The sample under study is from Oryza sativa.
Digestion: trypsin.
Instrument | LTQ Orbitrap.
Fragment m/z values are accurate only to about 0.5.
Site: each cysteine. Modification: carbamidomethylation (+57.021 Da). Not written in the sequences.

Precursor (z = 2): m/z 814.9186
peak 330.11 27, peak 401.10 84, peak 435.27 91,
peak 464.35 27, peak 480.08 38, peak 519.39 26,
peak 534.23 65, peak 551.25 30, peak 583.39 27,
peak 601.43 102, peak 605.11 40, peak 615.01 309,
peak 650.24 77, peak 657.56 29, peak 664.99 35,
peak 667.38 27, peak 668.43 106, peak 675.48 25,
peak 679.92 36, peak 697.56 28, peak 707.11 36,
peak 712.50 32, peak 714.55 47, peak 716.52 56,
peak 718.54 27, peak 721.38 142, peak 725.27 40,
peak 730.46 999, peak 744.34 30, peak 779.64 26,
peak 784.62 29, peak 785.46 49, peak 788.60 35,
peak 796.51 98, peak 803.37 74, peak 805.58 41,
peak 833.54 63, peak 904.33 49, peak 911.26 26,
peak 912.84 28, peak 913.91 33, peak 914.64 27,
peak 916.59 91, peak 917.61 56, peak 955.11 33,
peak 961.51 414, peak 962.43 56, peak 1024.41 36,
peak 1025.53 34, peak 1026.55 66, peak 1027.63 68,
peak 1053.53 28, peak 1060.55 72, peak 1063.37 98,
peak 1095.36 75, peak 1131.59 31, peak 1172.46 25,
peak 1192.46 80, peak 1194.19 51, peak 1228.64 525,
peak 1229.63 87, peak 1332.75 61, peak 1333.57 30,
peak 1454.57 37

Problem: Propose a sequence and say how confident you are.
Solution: TDLAPAVGADLAVMER, 99%

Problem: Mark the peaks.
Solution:
b3	330.11
b4	401.10
y3	435.27
y4	534.23
b6-H2O	551.25
y12++	615.01
b7	668.43
y6	718.54
b8	725.27
b9	796.51
y7	833.54
y8	904.33
y9	961.51
y9 13C	962.43
b11	1024.41
y10	1060.55
y11	1131.59
y12	1228.64
y12 13C	1229.63

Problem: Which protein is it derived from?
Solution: Urease accessory protein G (UREG, Q6AUF3), residues 227 to 242.

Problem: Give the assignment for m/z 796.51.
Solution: m/z 796.51 represents b9, namely the first 9 residues (TDLAPAVGA), charge 1+.